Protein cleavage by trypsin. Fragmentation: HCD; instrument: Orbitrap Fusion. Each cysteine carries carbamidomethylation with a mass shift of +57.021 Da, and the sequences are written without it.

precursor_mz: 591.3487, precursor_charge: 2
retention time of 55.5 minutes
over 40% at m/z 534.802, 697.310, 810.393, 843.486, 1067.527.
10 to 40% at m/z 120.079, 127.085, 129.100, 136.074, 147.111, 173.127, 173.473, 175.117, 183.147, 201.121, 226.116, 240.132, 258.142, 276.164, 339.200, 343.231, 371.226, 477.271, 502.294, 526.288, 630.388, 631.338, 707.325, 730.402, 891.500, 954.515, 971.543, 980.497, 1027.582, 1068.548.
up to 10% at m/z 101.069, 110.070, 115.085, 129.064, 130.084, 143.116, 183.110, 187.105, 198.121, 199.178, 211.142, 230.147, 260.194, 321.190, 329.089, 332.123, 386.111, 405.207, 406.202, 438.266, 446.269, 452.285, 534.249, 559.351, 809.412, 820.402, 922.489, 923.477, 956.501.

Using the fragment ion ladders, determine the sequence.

The precursor's neutral mass is 1180.683 Da, given m/z 591.3487 and charge 2+.

y-ion series, C-terminus onward, starting at 19.018 (water plus a proton):
y1 147.111: +128.093 = K
y2 260.194: +113.083 = L/I
y4 502.294: +242.100 = maybe N + Q; order not shown
y5 631.338: +129.044 = E
y6 730.402: +99.064 = V
y7 843.486: +113.084 = L/I
y8 971.543: +128.057 = Q
Step from the last y ion to MH+: 210.15 = maybe L/I + P; order not shown

The b series is read from the N-terminus and starts from a proton (1.007):
b2 211.142: +210.135 = maybe L/I + P; order not shown
b3 339.200: +128.058 = Q
b4 452.285: +113.085 = L/I
b 922.489: +470.204 = an open gap
From the final b ion to the full peptide (MH+, water subtracted): 241.19 = maybe K + L/I; order not shown

Reading, N- to C-terminus: [gap 210.135]QLVE[gap 242.100]LK (unresolved stretches are given as masses). I and L are not distinguished.

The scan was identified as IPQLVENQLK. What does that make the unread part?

Gap 210.135 -> IP (210.137)
Gap 242.100 -> NQ (242.102)
Its calculated mass is 1180.682 Da, and the precursor gives 1180.683.

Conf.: secure
What each peak is: 147.111 (y1), 260.194 (y2), 502.294 (y4), 631.338 (y5), 730.402 (y6), 843.486 (y7), 971.543 (y8), 534.802 (y9 2+), 211.142 (b2), 339.200 (b3), 452.285 (b4), 922.489 (b8), 129.100 (y1-H2O), 130.084 (y1-NH3), 371.226 (y3-NH3), 954.515 (y8-NH3), 477.271 (y8-H2O 2+), 526.288 (y9-NH3 2+), 321.190 (b3-H2O), 183.147 (a2), 438.266 (int PQLV), 101.069 (imm(Q))
Apparently also in the isolation window: ISGLIYEETR, charge 2, m/z 590.81; its peaks: 175.117 (y1), 201.121 (b2), 258.142 (b3), 276.164 (y2), 405.207 (y3), 534.249 (y4), 697.310 (y5), 810.393 (y6), 923.477 (y7), 980.497 (y8), 1067.527 (y9)